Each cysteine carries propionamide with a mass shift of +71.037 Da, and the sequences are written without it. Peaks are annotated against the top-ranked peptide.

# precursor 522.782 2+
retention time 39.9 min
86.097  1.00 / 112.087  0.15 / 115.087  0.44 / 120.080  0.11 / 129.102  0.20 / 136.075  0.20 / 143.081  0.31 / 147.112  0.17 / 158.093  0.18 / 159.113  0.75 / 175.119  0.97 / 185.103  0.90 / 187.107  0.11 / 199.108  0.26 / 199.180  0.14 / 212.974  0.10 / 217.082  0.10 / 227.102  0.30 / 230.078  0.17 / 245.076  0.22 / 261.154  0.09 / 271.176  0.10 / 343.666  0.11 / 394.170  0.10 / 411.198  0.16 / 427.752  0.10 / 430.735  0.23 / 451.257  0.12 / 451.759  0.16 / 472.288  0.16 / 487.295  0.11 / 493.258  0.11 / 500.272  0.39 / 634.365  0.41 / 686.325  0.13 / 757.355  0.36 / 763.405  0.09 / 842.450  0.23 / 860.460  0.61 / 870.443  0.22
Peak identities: y1+ +R 175.119, y4+ +QAL 487.295, y5+ +F 634.365, y6+ +E 763.405, y7+ +P 860.460, y7++ 430.735, b1+ +[+27.9949]-R 185.103, b3+ +PE 411.198, b5+ +FQ 686.325, b5++ 343.666, b6+ +A 757.355, b7+ +L 870.443, y1-NH3+ 158.093, y2-NH3+ 271.176, y7-H2O+ 842.450, b3-NH3+ 394.170, int PE-CO 199.108, int PE 227.102, imm L/I 86.097, imm R-NH3 112.087, imm F 120.080
Likeliest peptide: [+27.9949]-RPEFQALR, probability 0.85
Calculated mass: 1043.5512 Da
Cleavages seen: 7 of 7
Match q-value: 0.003
Protein: N-acyl-aliphatic-L-amino acid amidohydrolase (ACY1, F1MR63)
Residues: 178-185
Protein's organism: Bos taurus
Observed mass: 1043.549 Da
Order taken from the database: none

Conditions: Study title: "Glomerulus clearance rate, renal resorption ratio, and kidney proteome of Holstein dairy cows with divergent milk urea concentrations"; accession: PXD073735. Species of origin: Bos taurus. Sample details: strain: German Holstein; material: kidney cortex and medulla; medium: total mixed ration, 15% crude protein. Protein cleavage by trypsin. The instrument was Q Exactive HF.